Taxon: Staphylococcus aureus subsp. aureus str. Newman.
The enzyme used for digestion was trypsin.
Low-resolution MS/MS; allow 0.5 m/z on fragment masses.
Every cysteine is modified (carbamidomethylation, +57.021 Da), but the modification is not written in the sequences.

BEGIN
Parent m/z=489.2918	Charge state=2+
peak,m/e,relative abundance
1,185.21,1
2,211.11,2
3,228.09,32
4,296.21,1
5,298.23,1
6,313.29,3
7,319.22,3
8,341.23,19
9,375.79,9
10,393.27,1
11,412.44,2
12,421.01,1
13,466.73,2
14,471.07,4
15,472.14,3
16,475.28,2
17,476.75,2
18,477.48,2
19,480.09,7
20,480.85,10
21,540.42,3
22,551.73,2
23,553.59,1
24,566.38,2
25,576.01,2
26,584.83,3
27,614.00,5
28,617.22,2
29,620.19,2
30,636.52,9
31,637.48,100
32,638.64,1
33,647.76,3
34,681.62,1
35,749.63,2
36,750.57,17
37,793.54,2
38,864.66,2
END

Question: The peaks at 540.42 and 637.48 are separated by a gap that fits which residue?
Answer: A difference of 97.06 is observed; it matches proline (P), residue mass 97.05.

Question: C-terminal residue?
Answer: Residue: arginine (R).

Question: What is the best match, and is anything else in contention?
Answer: INIPQNLR[Label:13C(6)15N(4)]
Estimated confidence: secure, 99%

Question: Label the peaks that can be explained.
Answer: y5 (637.48); b2 (228.09); b3 (341.23); y6 (750.57); y6(2+) (375.79); y5(2+) (319.22); y4 (540.42); a3 (313.29); b2-17 (211.11); b7 (793.54); b5 (566.38); y5 iso1 (638.64); y1 (185.21)

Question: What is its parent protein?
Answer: Transcriptional regulator MraZ (mraZ, A6QG78), residues 87 to 94.